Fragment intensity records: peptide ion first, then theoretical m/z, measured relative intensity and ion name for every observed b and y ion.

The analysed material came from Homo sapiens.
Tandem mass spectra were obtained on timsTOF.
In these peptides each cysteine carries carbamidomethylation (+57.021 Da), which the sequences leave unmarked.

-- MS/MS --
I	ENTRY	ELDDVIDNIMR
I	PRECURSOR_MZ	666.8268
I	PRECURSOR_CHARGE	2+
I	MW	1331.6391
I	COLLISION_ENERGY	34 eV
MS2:
473.19[0.32] [b4]; 533.29[0.54] [y4]; 572.26[0.39] [b5]; 648.31[0.43] [y5]; 761.40[1.00] [y6];
860.47[0.11] [y7]; 914.41[0.17] [b8]; 975.49[0.18] [y8]; 1090.52[0.15] [y9]

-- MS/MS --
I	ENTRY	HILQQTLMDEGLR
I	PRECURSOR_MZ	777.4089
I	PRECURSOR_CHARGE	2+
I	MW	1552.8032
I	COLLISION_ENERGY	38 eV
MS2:
251.15[0.32] [b2]; 345.22[0.47] [y3]; 364.23[0.64] [b3]; 474.27[0.46] [y4]; 492.29[0.44] [b4];
589.29[0.58] [y5]; 620.35[1.00] [b5]; 720.33[0.35] [y6]; 721.40[0.54] [b6]; 833.42[0.40] [y7];
834.48[0.31] [b7]; 934.47[0.23] [y8]; 965.52[0.44] [b8]; 1062.52[0.55] [y9]; 1080.55[0.36] [b9];
1190.58[0.48] [y10]; 1209.59[0.32] [b10]; 1303.67[0.71] [y11]; 1416.75[0.48] [y12]

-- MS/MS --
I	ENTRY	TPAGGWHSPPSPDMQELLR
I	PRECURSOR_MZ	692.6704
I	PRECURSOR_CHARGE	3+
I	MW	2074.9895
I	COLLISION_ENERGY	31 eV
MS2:
288.20[0.33] [y2]; 384.19[0.45] [b5]; 494.74[0.52] [b10++]; 501.26[0.37] [y8++]; 538.25[0.60] [b11++];
570.27[0.38] [b6]; 593.30[0.55] [y10++]; 641.83[1.00] [y11++]; 644.29[0.70] [b13++]; 658.39[0.86] [y5];
707.33[0.44] [b7]; 789.43[0.61] [y6]; 794.36[0.26] [b8]; 891.41[0.16] [b9]; 904.46[0.25] [y7];
939.45[0.45] [y17++]; 987.98[0.34] [y18++]; 988.46[0.40] [b10]; 1001.51[0.29] [y8]; 1075.50[0.20] [b11];
1088.54[0.22] [y9]; 1185.59[0.36] [y10]; 1282.65[0.18] [y11]; 1369.68[0.20] [y12]

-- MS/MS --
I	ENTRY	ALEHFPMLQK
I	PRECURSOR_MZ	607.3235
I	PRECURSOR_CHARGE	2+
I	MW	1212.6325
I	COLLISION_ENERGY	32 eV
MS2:
275.17[0.47] [y2]; 314.17[0.41] [b3]; 388.26[0.52] [y3]; 451.23[0.28] [b4]; 519.30[0.48] [y4];
598.30[0.86] [b5]; 616.35[0.63] [y5]; 695.35[0.35] [b6]; 763.42[0.90] [y6]; 826.39[0.35] [b7];
900.48[1.00] [y7]; 939.48[0.33] [b8]; 1029.52[0.41] [y8]; 1067.53[0.21] [b9]

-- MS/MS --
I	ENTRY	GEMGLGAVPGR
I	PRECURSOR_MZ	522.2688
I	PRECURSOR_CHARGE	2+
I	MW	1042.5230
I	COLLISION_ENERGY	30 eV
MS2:
318.11[0.17] [b3]; 329.19[0.57] [y3]; 375.13[0.25] [b4]; 428.26[0.24] [y4]; 488.22[0.16] [b5];
499.30[0.25] [y5]; 556.32[1.00] [y6]; 669.40[0.35] [y7]; 726.43[0.24] [y8]; 857.47[0.15] [y9]

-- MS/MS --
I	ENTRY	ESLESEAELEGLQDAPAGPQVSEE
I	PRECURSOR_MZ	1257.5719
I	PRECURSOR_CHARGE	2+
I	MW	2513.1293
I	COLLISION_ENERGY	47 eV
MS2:
364.14[1.00] [y3]; 745.34[0.68] [y7]; 746.32[0.61] [b7]; 816.37[0.48] [y8]; 875.36[0.53] [b8];
913.43[0.83] [y9]; 984.46[0.38] [y10]; 988.45[0.30] [b9]; 1117.49[0.54] [b10]; 1287.60[0.36] [b12];
1601.72[0.33] [b15]

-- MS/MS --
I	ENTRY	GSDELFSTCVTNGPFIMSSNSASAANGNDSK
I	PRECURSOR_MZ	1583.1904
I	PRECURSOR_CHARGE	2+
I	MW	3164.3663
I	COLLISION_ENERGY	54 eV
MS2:
649.28[0.48] [b6]; 736.31[0.78] [b7]; 776.35[0.38] [y8]; 863.39[0.60] [y9]; 997.39[0.65] [b9];
1135.50[1.00] [y12]